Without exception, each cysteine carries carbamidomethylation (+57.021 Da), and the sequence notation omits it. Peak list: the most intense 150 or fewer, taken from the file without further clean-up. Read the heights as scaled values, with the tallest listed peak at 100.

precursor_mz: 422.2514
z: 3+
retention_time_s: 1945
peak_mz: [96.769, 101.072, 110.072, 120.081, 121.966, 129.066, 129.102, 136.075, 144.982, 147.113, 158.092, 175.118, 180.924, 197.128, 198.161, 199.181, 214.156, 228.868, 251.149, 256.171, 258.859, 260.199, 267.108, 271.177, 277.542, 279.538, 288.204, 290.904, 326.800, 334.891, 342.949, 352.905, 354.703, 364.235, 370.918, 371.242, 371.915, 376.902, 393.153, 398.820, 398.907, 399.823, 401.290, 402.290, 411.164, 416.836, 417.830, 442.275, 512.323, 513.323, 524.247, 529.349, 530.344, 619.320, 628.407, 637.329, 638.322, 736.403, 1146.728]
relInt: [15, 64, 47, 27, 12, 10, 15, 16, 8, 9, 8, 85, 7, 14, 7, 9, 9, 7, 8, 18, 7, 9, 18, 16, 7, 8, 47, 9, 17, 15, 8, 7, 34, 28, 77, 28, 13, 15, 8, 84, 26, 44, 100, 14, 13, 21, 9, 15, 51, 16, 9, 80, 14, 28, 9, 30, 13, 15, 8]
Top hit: IIHESGVQILR (99%)
Formula: C56H97N17O16 | Explained intensity: 50% | Backbone bonds with an ion: 6 of 10
Explained peaks: y3 (401.290); y1 (175.118); y4 (529.349); imm. Q (101.072); y4-NH3 (512.323); y2 (288.204); imm. H (110.072); b6 (637.329); b3 (364.235); b6-H2O (619.320); internal HE (267.108); y2-NH3 (271.177); y4-NH3 iso1 (513.323); b7 (736.403); y3 iso1 (402.290); internal HESG (411.164); a2 (199.181); y5 (628.407); internal IH (251.149); y1-NH3 (158.092)

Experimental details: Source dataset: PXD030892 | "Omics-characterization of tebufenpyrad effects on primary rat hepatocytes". The sample originates from Rattus norvegicus. Digest: trypsin. Tandem mass spectra were obtained on Q Exactive.